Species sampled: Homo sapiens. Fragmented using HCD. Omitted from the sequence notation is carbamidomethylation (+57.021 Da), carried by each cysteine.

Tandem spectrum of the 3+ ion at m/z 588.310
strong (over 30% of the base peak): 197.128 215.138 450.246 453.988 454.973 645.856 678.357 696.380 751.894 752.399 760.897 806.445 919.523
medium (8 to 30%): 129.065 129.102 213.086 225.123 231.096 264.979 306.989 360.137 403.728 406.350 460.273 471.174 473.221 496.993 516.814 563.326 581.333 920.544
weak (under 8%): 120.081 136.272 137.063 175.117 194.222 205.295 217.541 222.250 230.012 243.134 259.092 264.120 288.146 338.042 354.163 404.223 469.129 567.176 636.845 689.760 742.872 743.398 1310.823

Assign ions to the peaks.
175.117 is y1, 450.246 is y3, 563.326 is y4, 678.357 is y5, 806.445 is y6, 403.728 is y6^2, 919.523 is y7, 460.273 is y7^2, 516.814 is y8^2, 581.333 is y9^2, 645.856 is y10^2, 696.380 is y11^2, 760.897 is y12^2, 243.134 is b2, 473.221 is b4, 636.845 is y10-H2O^2, 751.894 is y12-H2O^2, 752.399 is y12-NH3^2, 225.123 is b2-H2O, 354.163 is b3-H2O, 215.138 is a2, 213.086 is internal ET-H2O, 231.096 is internal ET, 259.092 is internal EE, 360.137 is internal ETE, 120.081 is imm(F)

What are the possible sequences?
EIETEEIIKDIFQR (confidence 0.99)